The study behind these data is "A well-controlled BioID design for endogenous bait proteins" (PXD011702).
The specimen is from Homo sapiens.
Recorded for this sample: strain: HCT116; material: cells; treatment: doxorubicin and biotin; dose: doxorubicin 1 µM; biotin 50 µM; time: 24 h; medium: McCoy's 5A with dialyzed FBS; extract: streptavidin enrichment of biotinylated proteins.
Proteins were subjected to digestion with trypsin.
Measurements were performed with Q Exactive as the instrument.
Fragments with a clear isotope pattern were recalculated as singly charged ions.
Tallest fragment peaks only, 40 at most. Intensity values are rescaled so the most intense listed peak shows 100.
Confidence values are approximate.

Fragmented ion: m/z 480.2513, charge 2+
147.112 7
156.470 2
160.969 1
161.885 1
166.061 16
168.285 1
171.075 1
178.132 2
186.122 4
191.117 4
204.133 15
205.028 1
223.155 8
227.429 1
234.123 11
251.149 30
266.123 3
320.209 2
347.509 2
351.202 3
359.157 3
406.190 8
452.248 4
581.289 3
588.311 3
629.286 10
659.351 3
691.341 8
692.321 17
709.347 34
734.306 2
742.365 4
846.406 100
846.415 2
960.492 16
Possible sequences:
1. IHQETFGK: confident
Modified residues: none
Chemical formula: C43H66N12O13
Explained intensity: 72%
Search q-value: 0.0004
Protein: Splicing factor 3B subunit 3 (SF3B3, Q15393)
Position in protein: 102-109
Species: Homo sapiens
Precursor neutral mass: 958.488 Da
Residues whose order the peaks leave open: none
Ions assigned:
147.112: y1
186.122: y2-18
204.133: y2
223.155: a2
251.149: b2
266.123: internal-HQ
351.202: y3
359.157: internal-QET
452.248: y4
581.289: y5
691.341: y6-18
692.321: y6-17
709.347: y6
846.406: y7